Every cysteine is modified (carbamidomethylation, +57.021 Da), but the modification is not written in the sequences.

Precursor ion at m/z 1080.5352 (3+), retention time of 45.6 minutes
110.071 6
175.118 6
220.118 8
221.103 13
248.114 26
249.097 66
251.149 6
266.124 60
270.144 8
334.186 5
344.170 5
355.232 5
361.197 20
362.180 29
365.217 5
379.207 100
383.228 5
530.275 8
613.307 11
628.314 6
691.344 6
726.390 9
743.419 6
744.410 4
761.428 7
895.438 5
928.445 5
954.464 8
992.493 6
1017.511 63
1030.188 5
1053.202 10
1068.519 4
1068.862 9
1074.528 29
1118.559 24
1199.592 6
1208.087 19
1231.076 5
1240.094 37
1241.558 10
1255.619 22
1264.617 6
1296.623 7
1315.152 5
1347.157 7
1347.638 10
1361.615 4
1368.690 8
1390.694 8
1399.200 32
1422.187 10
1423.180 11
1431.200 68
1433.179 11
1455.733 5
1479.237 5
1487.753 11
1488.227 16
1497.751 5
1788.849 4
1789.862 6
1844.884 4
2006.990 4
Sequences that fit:
- QHLPATLPEM(+15.99)VAFYQELHTPTQGQTMVR (99%)
Modified residues: oxidation on M10; Precursor error: -2.0 ppm; Intensity explained: 80%; Backbone bonds with an ion: 14 of 27; Source protein: UNC5C-like protein (UNC5CL, Q8IV45); Taxon: Homo sapiens; Observed mass: 3238.584 Da
Peak labels:
  110.071 immonium H
  175.118 y1
  248.114 b2-H2O
  249.097 b2-NH3
  251.149 int(HL)
  266.124 b2
  270.144 int(PAT)
  361.197 b3-H2O
  362.180 b3-NH3
  379.207 b3
  383.228 int(LPAT)
  530.275 b5-NH3
  628.314 y11^2+
  691.344 y6
  743.419 b7-H2O
  744.410 b7-NH3
  761.428 b7
  954.464 y25^3+
  1017.511 y9
  1074.528 prec-H2O^3+
  1118.559 y10
  1208.087 y21-CH4SO^2+
  1231.076 y21-H2O^2+
  1240.094 y21^2+
  1255.619 y11
  1296.623 y22^2+
  1315.152 y23-CH4SO^2+
  1347.157 y23^2+
  1368.690 y12
  1399.200 y25-CH4SO^2+
  1422.187 y25-H2O^2+
  1431.200 y25^2+
  1455.733 y26-CH4SO^2+
  1479.237 y26-NH3^2+
  1487.753 y26^2+
  1497.751 y13
  1788.849 y15
  1789.862 y15 13C
  2006.990 y17

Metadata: The sample was sourced from Homo sapiens. The sample was digested using trypsin. Fragmentation was done with HCD.